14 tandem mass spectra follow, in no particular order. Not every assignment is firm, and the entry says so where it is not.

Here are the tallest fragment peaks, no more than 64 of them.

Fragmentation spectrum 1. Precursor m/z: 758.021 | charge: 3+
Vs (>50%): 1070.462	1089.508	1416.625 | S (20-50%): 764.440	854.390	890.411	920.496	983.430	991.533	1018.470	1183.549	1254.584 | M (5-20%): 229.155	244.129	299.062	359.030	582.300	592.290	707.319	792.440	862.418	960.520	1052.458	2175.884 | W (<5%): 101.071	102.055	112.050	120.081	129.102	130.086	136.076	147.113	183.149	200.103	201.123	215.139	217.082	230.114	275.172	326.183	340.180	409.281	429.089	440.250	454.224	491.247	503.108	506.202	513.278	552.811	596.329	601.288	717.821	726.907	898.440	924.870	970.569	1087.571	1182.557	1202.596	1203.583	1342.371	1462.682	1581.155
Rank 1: VRQES(+79.97)PIQALSEFDTSEQK (high, 99%)
Matched intensity: 70%
Cleavages seen: 12 of 18
Taxon: Exaiptasia diaphana
Residues the ladder does not order: V1-E4, S5-I7, S16-E17
Fragment matches: y1 = 147.113, y2 = 275.172, y4 = 491.247, y5 = 592.290, y6 = 707.319, y7 = 854.390, y8 = 983.430, y9 = 1070.462, y10 = 1183.549, y11 = 1254.584, b4 = 513.278, b7 = 890.411, b8 = 1018.470, b9 = 1089.508, b10 = 1202.596, y1-H2O = 129.102, y1-NH3 = 130.086, y9-H2O = 1052.458, b2-NH3²⁺ = 120.081, b5-H3PO4 = 582.300, b6-H3PO4²⁺ = 340.180, b7-H3PO4 = 792.440, b8-H3PO4 = 920.496, b9-H3PO4 = 991.533, b10-H3PO4²⁺ = 552.811, b11-H3PO4²⁺ = 596.329, a7 = 862.418, int QA = 200.103, int LS = 201.123, int SE = 217.082, int S(+79.97)PIQ = 506.202, imm Q = 101.071, imm E = 102.055

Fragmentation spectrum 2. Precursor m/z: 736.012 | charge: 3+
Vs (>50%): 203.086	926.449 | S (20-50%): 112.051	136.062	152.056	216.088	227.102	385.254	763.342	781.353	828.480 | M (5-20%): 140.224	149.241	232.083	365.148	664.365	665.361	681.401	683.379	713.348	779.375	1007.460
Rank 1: KVS(+79.97)ADSIPESSVFNIS(+79.97)PLR (medium, 80%) / KVSADS(+79.97)IPESSVFNIS(+79.97)PLR (very low, 10%)
Too few site-determining ions to place the modification firmly.
Taxon: Exaiptasia diaphana
Fragment matches for the first candidate: y3 = 385.254, y6 = 779.375, y7 = 926.449, y12²⁺ = 713.348, b7 = 781.353, b9 = 1007.460, y6-H3PO4 = 681.401, y7-H3PO4 = 828.480, y12-H3PO4²⁺ = 664.365, b7-H3PO4 = 683.379, b7-H2O = 763.342, int PE = 227.102

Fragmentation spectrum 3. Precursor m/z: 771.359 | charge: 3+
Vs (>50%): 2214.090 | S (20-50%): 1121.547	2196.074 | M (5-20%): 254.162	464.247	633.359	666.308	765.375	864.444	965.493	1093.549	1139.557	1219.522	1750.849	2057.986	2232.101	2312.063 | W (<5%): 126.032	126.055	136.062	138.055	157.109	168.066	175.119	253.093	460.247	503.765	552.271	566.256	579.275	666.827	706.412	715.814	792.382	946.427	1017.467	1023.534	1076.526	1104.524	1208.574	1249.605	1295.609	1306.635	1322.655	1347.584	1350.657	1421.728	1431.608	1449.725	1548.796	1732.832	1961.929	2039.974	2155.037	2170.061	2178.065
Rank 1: RPPRGS(+79.97)TGGASDQTVVSDTTSR (medium, 80%) / RPPRGST(+79.97)GGASDQTVVSDTTSR (very low, 15%)
Too few site-determining ions to place the modification firmly.
Taxon: Exaiptasia diaphana
Fragment matches for the first candidate: y1 = 175.119, y4 = 464.247, y5 = 579.275, y6 = 666.308, y7 = 765.375, y8 = 864.444, y9 = 965.493, y10 = 1093.549, y11 = 1208.574, y12 = 1295.609, b2 = 254.162, b9 = 946.427, b10 = 1017.467, b12 = 1219.522, b13 = 1347.584, y1-H2O = 157.109, y10-NH3 = 1076.526, y21-H3PO4 = 2057.986, b6-H3PO4 = 633.359, b10-H3PO4²⁺ = 460.247, b11-H3PO4²⁺ = 503.765, b12-H3PO4 = 1121.547, b13-H3PO4 = 1249.605, b14-H3PO4 = 1350.657, b14-NH3 = 1431.608, b14-H2O²⁺ = 715.814, b15-H3PO4 = 1449.725, b16-H3PO4 = 1548.796, b18-H3PO4 = 1750.849, b21-H3PO4 = 2039.974, prec = 2312.063

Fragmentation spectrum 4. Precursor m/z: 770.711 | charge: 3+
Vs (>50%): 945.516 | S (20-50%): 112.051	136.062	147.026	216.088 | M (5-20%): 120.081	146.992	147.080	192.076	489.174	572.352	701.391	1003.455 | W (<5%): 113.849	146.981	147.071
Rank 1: KAEPVS(+79.97)PDVFGSAPFELAVNR (low, 55%) / other (low, 45%)
Fragment matches: y5 = 572.352, y6 = 701.391, y8 = 945.516, b9 = 1003.455, imm F = 120.081

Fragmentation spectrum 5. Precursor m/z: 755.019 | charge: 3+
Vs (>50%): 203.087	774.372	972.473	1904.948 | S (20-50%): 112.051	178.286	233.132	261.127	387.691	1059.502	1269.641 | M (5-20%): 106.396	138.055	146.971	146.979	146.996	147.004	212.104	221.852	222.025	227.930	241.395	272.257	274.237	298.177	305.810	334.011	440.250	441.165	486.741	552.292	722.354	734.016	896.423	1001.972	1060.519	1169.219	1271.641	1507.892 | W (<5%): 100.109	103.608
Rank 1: M(+15.99)LSAS(+79.97)SAHLPLSPTPSNDSVR (low, 40%) / M(+15.99)LSASS(+79.97)AHLPLSPTPSNDSVR (very low, 25%) / M(+15.99)LS(+79.97)ASSAHLPLSPTPSNDSVR (very low, 25%)
Too few site-determining ions to place the modification firmly.
Taxon: Exaiptasia diaphana
Fragment matches for the first candidate: y7 = 774.372, y7²⁺ = 387.691, y9 = 972.473, y9²⁺ = 486.741, y10 = 1059.502, y12 = 1269.641, y19²⁺ = 1001.972, b2 = 261.127, b8²⁺ = 441.165, y19-H3PO4 = 1904.948, b9-H3PO4 = 896.423, a2 = 233.132, prec-H3PO4³⁺ = 722.354, int PLS = 298.177

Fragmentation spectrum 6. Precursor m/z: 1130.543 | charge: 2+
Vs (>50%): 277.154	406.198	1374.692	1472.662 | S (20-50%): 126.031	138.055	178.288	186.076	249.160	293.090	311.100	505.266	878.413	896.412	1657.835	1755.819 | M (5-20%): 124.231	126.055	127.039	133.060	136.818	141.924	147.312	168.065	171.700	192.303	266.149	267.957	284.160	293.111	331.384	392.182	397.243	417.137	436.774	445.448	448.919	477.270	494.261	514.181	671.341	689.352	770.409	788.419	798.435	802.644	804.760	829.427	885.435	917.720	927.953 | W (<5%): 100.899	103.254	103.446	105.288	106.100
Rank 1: LYEVPSVPTYSQPLS(+79.97)PTSSK (low, 50%) / LYEVPSVPTYSQPLSPTSS(+79.97)K (very low, 20%) / LYEVPSVPTYSQPLSPTS(+79.97)SK (very low, 10%) / LYEVPSVPTYSQPLSPT(+79.97)SSK (very low, 10%)
Too few site-determining ions to place the modification firmly.
Fragment matches for the first candidate: y8 = 896.412, y13 = 1472.662, y16 = 1755.819, y16²⁺ = 878.413, y17²⁺ = 927.953, b2 = 277.154, b3 = 406.198, b4 = 505.266, b6 = 689.352, b7 = 788.419, y8-H3PO4 = 798.435, y13-H3PO4 = 1374.692, y16-H3PO4 = 1657.835, y16-H3PO4²⁺ = 829.427, b6-H2O = 671.341, b7-H2O = 770.409, a2 = 249.160, a4 = 477.270, int VPS-H2O = 266.149, int VPS = 284.160, int YE = 293.111, int YEV = 392.182

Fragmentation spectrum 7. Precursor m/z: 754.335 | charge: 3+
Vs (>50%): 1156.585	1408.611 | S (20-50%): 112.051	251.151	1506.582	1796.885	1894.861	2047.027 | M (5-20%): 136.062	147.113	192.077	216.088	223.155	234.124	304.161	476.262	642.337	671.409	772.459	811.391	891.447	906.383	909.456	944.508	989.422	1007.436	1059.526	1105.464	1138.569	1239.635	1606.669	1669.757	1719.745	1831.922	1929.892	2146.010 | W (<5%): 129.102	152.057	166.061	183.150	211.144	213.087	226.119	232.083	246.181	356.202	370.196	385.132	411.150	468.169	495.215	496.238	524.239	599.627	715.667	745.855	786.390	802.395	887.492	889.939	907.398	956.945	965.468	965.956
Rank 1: LHPQPS(+79.97)PS(+79.97)TPDGDTPTQVVK (low, 60%) / LHPQPS(+79.97)PST(+79.97)PDGDTPTQVVK (very low, 35%)
Too few site-determining ions to place the modification firmly.
Taxon: Exaiptasia diaphana
Fragment matches for the first candidate: y1 = 147.113, y2 = 246.181, y6 = 671.409, y7 = 772.459, y8 = 887.492, y9 = 944.508, y10 = 1059.526, y11 = 1156.585, b2 = 251.151, b4 = 476.262, y1-H2O = 129.102, y11-H2O = 1138.569, y12-H2O = 1239.635, y18-H3PO4²⁺ = 956.945, b6-H3PO4 = 642.337, b7-H3PO4²⁺ = 370.196, b8-H3PO4 = 906.383, b9-H3PO4 = 1007.436, a2 = 223.155

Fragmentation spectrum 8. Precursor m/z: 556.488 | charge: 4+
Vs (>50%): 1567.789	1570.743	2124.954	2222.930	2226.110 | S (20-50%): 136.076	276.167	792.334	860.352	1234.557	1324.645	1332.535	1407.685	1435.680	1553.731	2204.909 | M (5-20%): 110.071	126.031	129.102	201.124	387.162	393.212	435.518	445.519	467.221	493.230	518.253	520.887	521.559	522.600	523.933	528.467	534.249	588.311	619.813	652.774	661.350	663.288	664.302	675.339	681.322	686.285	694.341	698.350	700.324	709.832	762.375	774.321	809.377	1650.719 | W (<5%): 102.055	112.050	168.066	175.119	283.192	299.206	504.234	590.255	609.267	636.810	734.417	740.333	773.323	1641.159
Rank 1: RS(+79.97)EQNEEKNHVEEEETR (fairly high, 90%)
Matched intensity: 26%
Cleavages seen: 7 of 16
Residues the ladder does not order: R1-E6, E7-H10
Fragment matches: y1 = 175.119, y2 = 276.167, y4 = 534.249, y5 = 663.288, y6 = 792.334, y11²⁺ = 700.324, y11³⁺ = 467.221, b10 = 1332.535, b12³⁺ = 520.887, y6-H2O = 774.321, b10-H3PO4 = 1234.557, prec = 2222.930, imm E = 102.055, imm H = 110.071

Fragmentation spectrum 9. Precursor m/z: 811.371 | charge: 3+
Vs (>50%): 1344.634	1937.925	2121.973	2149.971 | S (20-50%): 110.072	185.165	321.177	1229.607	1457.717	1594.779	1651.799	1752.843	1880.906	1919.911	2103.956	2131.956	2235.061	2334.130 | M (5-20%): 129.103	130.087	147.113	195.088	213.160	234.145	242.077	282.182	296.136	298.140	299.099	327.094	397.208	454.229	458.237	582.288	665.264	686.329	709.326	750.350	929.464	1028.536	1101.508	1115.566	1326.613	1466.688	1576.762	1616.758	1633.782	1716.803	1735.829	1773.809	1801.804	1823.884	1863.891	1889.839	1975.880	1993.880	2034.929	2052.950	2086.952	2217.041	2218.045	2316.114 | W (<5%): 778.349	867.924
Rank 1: VLS(+79.97)DGGATGHIDNSVSRPMHSSK (high, 98%)
Matched intensity: 69%
Cleavages seen: 20 of 22
Taxon: Exaiptasia diaphana
Residues the ladder does not order: S16-R17, P18-M19
Fragment matches: y1 = 147.113, y2 = 234.145, y3 = 321.177, y4 = 458.237, y6 = 686.329, y8 = 929.464, y9 = 1028.536, y10 = 1115.566, y11 = 1229.607, y12 = 1344.634, y13 = 1457.717, y14 = 1594.779, y15 = 1651.799, y16 = 1752.843, y17 = 1823.884, y18 = 1880.906, y19 = 1937.925, y20 = 2052.950, y22³⁺ = 778.349, b2 = 213.160, y1-H2O = 129.103, y1-NH3 = 130.087, y12-H2O = 1326.613, y14-H2O = 1576.762, y15-H2O = 1633.782, y16-NH3 = 1735.829, y16-H2O²⁺ = 867.924, y18-NH3 = 1863.891, y19-H2O = 1919.911, y20-H2O = 2034.929, y21-H3PO4 = 2121.973, y22-H3PO4 = 2235.061, b3-H3PO4 = 282.182, b4-H3PO4 = 397.208, b5-H3PO4 = 454.229, b7-H3PO4 = 582.288, a2 = 185.165, int GH = 195.088, int TGH = 296.136, imm H = 110.072

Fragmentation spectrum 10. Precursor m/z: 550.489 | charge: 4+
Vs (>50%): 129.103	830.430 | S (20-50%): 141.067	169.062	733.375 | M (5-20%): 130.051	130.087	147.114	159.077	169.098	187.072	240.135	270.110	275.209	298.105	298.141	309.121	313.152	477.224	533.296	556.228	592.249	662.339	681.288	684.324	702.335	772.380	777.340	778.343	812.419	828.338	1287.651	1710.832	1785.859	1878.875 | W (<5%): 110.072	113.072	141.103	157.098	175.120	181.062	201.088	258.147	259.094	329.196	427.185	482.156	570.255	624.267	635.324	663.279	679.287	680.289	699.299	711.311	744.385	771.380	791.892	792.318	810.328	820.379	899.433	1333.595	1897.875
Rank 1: EGEGES(+79.97)DKAEEKPAEEEKK (high, 99%)
Matched intensity: 62%
Cleavages seen: 8 of 18
Taxon: Exaiptasia diaphana
Residues the ladder does not order: E1-G2, E3-K8, A9-K12
Fragment matches: y1 = 147.114, y2 = 275.209, y4 = 533.296, y5 = 662.339, y6 = 733.375, y7 = 830.430, y11 = 1287.651, b2 = 187.072, b15³⁺ = 556.228, y1-H2O = 129.103, y1-NH3 = 130.087, y4-H2O²⁺ = 258.147, y7-H2O = 812.419, y11-H2O²⁺ = 635.324, y16-H3PO4 = 1785.859, b2-H2O = 169.062, b3-H2O = 298.105, a2 = 159.077, int PA-CO = 141.103, int PA = 169.098, int AE = 201.088, int EE = 259.094, int PAE = 298.141, int PAEE = 427.185, int PAEEEK = 684.324

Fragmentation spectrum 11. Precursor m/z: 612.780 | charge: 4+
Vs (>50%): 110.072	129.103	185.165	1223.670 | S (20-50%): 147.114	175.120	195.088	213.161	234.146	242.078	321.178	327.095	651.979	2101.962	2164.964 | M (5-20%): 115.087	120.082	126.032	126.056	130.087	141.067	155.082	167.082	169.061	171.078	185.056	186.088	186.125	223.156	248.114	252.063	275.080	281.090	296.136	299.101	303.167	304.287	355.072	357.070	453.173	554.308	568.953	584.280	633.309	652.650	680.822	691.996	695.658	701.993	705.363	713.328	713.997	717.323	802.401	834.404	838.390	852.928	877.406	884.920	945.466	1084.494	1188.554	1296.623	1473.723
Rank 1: VLS(+79.97)DGGATGHIDNSVSRPM(+15.99)HSSK (fairly high, 85%) / other (very low, 15%)
Matched intensity: 47%
Cleavages seen: 10 of 22
Taxon: Exaiptasia diaphana
Residues the ladder does not order: V1-L2, S3-D4, G5-A7, G9-H10, D12-V15, S16-H20
Fragment matches: y1 = 147.114, y2 = 234.146, y3 = 321.178, y8 = 945.466, y12²⁺ = 680.822, y13 = 1473.723, y15²⁺ = 834.404, y16²⁺ = 884.920, y19³⁺ = 651.979, b2 = 213.161, y1-H2O = 129.103, y1-NH3 = 130.087, y3-H2O = 303.167, y15-CH4SO²⁺ = 802.401, y16-CH4SO²⁺ = 852.928, a2 = 185.165, int GGA = 186.088, int TGH = 296.136, imm H = 110.072

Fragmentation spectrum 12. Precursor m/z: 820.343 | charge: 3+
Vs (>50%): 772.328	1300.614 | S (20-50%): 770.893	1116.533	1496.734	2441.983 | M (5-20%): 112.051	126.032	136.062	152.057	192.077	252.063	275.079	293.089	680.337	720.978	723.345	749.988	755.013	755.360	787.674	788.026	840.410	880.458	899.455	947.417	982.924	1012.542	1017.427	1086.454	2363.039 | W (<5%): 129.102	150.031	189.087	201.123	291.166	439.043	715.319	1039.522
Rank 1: LSQS(+79.97)ADNS(+79.97)PVPSPGRPDSTDGSK (medium, 80%) / LS(+79.97)QSADNS(+79.97)PVPSPGRPDSTDGSK (very low, 5%)
Too few site-determining ions to place the modification firmly.
Taxon: Exaiptasia diaphana
Fragment matches for the first candidate: y3 = 291.166, y11 = 1116.533, y13 = 1300.614, y15 = 1496.734, b2 = 201.123, y1-H2O = 129.102, y17-H3PO4²⁺ = 840.410

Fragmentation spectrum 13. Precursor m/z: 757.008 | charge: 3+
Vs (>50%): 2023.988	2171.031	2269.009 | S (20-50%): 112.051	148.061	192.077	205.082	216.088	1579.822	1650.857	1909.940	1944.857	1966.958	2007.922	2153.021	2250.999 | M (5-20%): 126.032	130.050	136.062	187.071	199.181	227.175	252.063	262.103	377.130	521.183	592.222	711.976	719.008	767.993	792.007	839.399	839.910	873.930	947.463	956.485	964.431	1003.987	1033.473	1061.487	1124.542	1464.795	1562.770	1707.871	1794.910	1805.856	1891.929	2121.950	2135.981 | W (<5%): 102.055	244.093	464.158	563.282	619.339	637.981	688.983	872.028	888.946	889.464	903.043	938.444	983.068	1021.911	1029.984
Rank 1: not identified

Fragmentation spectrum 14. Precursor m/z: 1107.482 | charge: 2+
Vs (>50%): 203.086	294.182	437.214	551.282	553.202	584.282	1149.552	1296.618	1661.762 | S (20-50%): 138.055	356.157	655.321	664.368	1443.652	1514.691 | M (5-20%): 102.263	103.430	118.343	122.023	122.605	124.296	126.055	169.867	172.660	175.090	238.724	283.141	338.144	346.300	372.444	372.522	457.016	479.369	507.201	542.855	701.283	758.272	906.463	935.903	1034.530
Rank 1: ATS(+79.97)NVFAM(+15.99)FDQNQIQEFK (medium, 70%) / AT(+79.97)SNVFAM(+15.99)FDQNQIQEFK (very low, 30%)
Too few site-determining ions to place the modification firmly.
Taxon: Exaiptasia diaphana
Fragment matches for the first candidate: y2 = 294.182, y4 = 551.282, y5 = 664.368, y7 = 906.463, y8 = 1034.530, y9 = 1149.552, y10 = 1296.618, y11 = 1443.652, y12 = 1514.691, y13 = 1661.762, b5 = 553.202, b4-H3PO4 = 356.157

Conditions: The sample derives from Exaiptasia diaphana. Phosphoproteomics of the sea anemone Aiptasia comparing aposymbiotic (symbiont-free) and symbiotic anemones. Enzyme: trypsin. These are deconvoluted peaks, so an ion of higher charge, the precursor included, can appear at its 1+ m/z.